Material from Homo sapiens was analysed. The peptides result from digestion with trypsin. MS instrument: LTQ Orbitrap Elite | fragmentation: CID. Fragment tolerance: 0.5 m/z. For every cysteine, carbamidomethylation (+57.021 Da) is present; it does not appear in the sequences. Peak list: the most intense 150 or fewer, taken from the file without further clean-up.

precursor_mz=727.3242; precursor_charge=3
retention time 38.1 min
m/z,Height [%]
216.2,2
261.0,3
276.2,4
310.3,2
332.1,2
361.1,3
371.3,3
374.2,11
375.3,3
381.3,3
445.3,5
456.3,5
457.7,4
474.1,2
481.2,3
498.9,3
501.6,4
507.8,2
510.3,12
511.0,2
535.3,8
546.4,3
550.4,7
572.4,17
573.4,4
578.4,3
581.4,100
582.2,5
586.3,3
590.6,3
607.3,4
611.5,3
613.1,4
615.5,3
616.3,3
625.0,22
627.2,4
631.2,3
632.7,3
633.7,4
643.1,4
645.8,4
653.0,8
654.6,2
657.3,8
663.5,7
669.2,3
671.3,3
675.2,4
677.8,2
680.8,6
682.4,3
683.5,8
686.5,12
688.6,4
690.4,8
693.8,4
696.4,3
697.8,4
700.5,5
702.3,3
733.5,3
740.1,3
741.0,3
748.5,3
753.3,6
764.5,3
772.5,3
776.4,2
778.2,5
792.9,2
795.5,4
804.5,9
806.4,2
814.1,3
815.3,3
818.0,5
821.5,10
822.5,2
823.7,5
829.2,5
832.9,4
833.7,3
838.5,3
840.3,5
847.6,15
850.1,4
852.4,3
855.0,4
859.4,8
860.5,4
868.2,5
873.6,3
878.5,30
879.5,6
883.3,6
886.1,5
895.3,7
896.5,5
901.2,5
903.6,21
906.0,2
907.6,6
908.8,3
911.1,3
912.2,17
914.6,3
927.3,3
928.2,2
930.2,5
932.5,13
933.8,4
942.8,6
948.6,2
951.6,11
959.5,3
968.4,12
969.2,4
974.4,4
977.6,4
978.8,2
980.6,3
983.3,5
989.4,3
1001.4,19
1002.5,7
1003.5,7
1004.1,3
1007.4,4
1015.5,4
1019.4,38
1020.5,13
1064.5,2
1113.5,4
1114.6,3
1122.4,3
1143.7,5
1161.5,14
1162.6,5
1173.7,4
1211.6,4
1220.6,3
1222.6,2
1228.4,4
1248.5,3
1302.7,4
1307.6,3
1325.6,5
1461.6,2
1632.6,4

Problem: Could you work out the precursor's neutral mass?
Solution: The value is 2178.951 Da, the product of (m/z − 1.00728) and 3.

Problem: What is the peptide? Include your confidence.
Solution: M[+15.9949]LLATEEQSPGEGDGNCVTR (99%)

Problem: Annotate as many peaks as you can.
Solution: 276.2 is y2 | 535.3 is y4 | 821.5 is y7 | 878.5 is y8 | 1007.4 is y9 | 1064.5 is y10 | 1161.5 is y11 | 581.4 is y11++ | 1248.5 is y12 | 625.0 is y12++ | 753.3 is y14++ | 374.2 is b3 | 445.3 is b4 | 546.4 is b5 | 804.5 is b7 | 932.5 is b8 | 1019.4 is b9 | 510.3 is b9++ | 1302.7 is b12 | 903.6 is b17++ | 572.4 is y11-H2O++ | 859.4 is y16-H2O++ | 951.6 is y18-H2O++ | 1001.4 is b9-H2O | 822.5 is y7 M+1 | 879.5 is y8 M+1 | 1020.5 is b9 M+1 | 1162.6 is y11 M+1

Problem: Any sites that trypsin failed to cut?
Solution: No site was missed.

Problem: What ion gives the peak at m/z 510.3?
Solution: That peak, m/z 510.3, is b9++: the first 9 residues (MLLATEEQS), charge 2+.

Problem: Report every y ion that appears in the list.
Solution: y2, y4, y7, y8, y9, y10, y11, y12 and y14.

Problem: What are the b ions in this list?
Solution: b3, b4, b5, b7, b8, b9, b12 and b17.